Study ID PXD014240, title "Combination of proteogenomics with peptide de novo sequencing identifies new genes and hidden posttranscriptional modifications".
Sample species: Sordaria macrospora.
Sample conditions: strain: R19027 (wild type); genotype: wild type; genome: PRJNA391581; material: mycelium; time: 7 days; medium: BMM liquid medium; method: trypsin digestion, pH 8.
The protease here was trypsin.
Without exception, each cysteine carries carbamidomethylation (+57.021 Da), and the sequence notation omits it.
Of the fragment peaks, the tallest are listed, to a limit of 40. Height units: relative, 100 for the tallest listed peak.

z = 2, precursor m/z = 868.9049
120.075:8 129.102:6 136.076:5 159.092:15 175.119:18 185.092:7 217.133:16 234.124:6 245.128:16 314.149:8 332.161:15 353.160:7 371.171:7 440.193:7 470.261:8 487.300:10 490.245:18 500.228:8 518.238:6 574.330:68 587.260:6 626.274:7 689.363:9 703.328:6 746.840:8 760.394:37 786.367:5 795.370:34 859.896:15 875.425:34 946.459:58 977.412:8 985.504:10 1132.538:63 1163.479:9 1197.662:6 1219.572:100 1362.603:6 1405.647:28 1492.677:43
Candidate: FPSWSWADADSPSKR - almost certain
Mods: none
Precursor mass error: -0.1 ppm
Share of listed intensity explained: 91%
Bonds covered: 12 of 14
Protein: Autophagy-related protein 3 (SMACR_05399, A0A8S8ZMV5)
Position in protein: 46-60
Precursor neutral mass: 1735.795 Da
Assignments:
159.09: immonium W
175.12: y1
185.09: int PS
217.13: a2
245.13: b2
314.15: b3-H2O
332.16: b3
353.16: int PSW-H2O
371.17: int PSW
487.30: y4
490.25: a4
500.23: b4-H2O
518.24: b4
574.33: y5
587.26: b5-H2O
689.36: y6
703.33: y12^2
746.84: y13^2
760.39: y7
786.37: y14-H2O^2
795.37: y14^2
859.90: precursor-H2O^2
875.43: y8
946.46: y9
977.41: b8
1132.54: y10
1163.48: b10
1219.57: y11
1405.65: y12
1492.68: y13